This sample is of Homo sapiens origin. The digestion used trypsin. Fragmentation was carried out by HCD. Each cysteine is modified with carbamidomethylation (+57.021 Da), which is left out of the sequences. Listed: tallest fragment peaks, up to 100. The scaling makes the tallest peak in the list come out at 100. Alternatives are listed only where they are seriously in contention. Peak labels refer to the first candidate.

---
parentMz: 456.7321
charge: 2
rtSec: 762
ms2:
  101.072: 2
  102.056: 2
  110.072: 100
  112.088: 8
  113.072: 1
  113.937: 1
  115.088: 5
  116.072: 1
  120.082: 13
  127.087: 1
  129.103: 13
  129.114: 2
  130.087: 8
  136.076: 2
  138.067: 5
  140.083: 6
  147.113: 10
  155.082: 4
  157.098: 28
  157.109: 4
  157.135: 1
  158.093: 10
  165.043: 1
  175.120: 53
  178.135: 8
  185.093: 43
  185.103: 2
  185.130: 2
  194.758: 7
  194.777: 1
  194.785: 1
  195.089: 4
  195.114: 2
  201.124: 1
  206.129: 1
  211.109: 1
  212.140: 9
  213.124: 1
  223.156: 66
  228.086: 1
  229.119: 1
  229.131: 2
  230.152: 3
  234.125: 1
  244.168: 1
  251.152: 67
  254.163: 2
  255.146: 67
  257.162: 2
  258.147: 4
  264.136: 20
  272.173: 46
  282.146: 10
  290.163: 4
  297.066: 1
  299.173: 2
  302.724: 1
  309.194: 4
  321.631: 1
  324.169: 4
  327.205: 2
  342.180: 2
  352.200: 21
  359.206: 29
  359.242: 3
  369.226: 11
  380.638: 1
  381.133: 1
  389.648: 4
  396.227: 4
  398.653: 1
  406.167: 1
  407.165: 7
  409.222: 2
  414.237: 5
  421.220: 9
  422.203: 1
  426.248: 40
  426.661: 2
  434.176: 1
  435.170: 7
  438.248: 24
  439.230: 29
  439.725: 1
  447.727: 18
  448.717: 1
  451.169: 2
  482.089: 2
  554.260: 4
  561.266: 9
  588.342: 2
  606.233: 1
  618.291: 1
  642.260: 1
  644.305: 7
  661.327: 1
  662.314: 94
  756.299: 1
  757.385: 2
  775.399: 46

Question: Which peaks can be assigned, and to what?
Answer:
- y1 +R, 175.120
- y2 +P, 272.173
- y3 +S, 359.206
- y5 +SN[Deamidated], 561.266
- y6 +T, 662.314
- y7 +L, 775.399
- b2 +HL, 251.152
- b3 +T, 352.200
- b4 +S, 439.230
- b5 +N[Deamidated], 554.260
- y1-18, 157.109
- y1-17, 158.093
- y2-18, 254.163
- y2-17, 255.146
- y3-17, 342.180
- y6-18, 644.305
- y7-18, 757.385
- b4-18, 421.220
- a2, 223.156
- precursor-18(2+), 447.727
- internal SP-28, 157.098
- internal SP, 185.093
- immonium H, 110.072
- immonium R-17, 112.088
- immonium R, 129.114

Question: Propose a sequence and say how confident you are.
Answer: HLTSN[Deamidated]SPR
How sure: 99%

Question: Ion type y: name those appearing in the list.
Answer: y1, y2, y3, y5, y6 and y7.

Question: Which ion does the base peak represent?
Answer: mz=110.072; ion=immonium H; description=the immonium ion of histidine